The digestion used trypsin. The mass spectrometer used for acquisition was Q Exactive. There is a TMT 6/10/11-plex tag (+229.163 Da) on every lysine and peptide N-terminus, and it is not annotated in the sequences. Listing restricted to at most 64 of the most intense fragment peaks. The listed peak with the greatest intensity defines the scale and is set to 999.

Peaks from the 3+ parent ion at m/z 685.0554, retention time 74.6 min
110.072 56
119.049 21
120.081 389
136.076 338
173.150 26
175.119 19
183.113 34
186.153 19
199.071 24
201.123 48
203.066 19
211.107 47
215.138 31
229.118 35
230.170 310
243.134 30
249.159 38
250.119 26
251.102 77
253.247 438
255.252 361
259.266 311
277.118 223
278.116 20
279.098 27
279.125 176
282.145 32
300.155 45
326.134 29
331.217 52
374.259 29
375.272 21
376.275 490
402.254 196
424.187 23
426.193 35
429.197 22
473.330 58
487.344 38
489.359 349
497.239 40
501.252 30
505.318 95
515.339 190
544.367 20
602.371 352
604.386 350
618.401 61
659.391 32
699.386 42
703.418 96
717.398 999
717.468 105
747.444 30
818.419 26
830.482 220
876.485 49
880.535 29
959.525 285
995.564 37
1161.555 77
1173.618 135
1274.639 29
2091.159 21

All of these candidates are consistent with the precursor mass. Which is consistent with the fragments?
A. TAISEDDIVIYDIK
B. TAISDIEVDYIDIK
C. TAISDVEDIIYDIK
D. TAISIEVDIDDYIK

B
Matched b and y ions stand at 9 for A, 14 for B, 10 for C and 7 for D.

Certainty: high
Assigned peaks:
  376.275 y(1)+
  489.359 y(2)+
  604.386 y(3)+
  717.468 y(4)+
  880.535 y(5)+
  995.564 y(6)+
  331.217 b(1)+
  402.254 b(2)+
  515.339 b(3)+
  602.371 b(4)+
  717.398 b(5)+
  830.482 b(6)+
  959.525 b(7)+
  1173.618 b(9)+
  699.386 b(5)-H2O+
  374.259 a(2)+
  487.344 a(3)+
  183.113 int(IS-H2O)
  201.123 int(IS)
  203.066 int(SD)
  215.138 int(IE-CO)
  229.118 int(DI)
  243.134 int(IE)
  251.102 int(DY-CO)
  279.098 int(DY)
  136.076 imm. Y
  230.170 tag ion